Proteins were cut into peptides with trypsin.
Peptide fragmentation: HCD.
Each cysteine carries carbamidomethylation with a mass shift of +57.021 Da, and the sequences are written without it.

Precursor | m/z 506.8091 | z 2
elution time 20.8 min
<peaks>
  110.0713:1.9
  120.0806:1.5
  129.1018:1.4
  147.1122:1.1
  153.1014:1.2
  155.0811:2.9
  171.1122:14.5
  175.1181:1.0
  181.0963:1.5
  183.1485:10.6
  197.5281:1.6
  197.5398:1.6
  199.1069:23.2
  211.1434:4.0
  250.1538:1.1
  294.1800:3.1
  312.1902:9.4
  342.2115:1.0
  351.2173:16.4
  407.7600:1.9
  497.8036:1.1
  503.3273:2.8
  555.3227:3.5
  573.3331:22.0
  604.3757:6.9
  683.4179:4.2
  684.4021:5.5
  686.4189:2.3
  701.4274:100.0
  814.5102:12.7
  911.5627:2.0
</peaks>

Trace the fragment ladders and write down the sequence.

The 2+ precursor at m/z 506.8091 corresponds to a neutral mass of 1011.604 Da.

Reading the y ions from the C-terminus, with water plus a proton (19.018) as the start:
y1 147.1122: +128.0944 = K
y 503.3273: +356.2151 = residues left unassigned
y 604.3757: +101.0484 = T
y 701.4274: +97.0517 = P
y 814.5102: +113.0828 = L/I
y 911.5627: +97.0525 = P
Gap from the last y ion to MH+: 101.05 = T

b ladder (N-terminus first), start = proton (1.007):
b2 199.1069: +198.0996 = a gap consistent with P + T
b3 312.1902: +113.0833 = L/I

Putting the steps together: TPLPT[gap 356.2151]K. This is not a full sequence. L stands for leucine or isoleucine, which have the same mass.

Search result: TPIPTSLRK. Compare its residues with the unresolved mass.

356.2151 Da is SLR, whose residues add up to 356.217.
Calculated mass 1011.608 Da; observed 1011.604 Da.

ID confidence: 99%
Assigned peaks:
| m/z | ion |
|---|---|
| 129.1018 | y1-H2O |
| 147.1122 | y1 |
| 171.1122 | a2 |
| 181.0963 | b2-H2O |
| 183.1485 | int. PI-CO |
| 199.1069 | b2 |
| 211.1434 | int. PI |
| 294.1800 | b3-H2O |
| 312.1902 | b3 |
| 342.2115 | y6-H2O²⁺ |
| 351.2173 | y6²⁺ |
| 407.7600 | y7²⁺ |
| 497.8036 | p-H2O²⁺ |
| 503.3273 | y4 |
| 555.3227 | int. PTSLR |
| 604.3757 | y5 |
| 683.4179 | y6-H2O |
| 684.4021 | y6-NH3 |
| 701.4274 | y6 |
| 814.5102 | y7 |
| 911.5627 | y8 |